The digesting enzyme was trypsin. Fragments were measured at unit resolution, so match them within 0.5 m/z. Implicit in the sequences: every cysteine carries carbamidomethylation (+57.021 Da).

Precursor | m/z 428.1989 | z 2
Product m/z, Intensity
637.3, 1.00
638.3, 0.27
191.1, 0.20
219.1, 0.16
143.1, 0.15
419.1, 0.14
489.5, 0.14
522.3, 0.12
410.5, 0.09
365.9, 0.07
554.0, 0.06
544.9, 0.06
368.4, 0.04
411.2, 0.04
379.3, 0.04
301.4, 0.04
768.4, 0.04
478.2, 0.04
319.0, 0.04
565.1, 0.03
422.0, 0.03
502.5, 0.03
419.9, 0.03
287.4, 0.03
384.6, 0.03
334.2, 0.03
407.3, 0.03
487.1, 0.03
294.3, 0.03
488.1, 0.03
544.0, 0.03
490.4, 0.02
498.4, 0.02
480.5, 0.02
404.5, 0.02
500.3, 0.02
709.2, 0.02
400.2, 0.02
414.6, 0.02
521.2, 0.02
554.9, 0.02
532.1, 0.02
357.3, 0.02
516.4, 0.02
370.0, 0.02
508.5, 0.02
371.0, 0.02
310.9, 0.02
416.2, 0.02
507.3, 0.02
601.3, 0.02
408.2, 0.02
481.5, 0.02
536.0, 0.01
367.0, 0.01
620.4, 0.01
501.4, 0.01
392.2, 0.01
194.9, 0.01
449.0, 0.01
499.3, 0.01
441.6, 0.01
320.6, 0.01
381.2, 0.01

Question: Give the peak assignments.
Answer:
y5 637.3
y5 13C 638.3
a2 191.1
b2 219.1
p-H2O(2+) 419.1
y4 522.3
y6 768.4
b3 334.2
y3 407.3
y2 294.3
b6 709.2

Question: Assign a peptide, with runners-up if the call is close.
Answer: SMDDLFK 99%

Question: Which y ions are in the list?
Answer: y2, y3, y4, y5 and y6.

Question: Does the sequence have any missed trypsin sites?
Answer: None were missed.

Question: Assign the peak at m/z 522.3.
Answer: m/z 522.3 = y4; the last 4 residues (DLFK), charge 1+.

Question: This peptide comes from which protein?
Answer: Gamma-glutamyltranspeptidase 1 (A0A8W8LF55), residues 230 to 236; number of other genes with the same peptide: 4.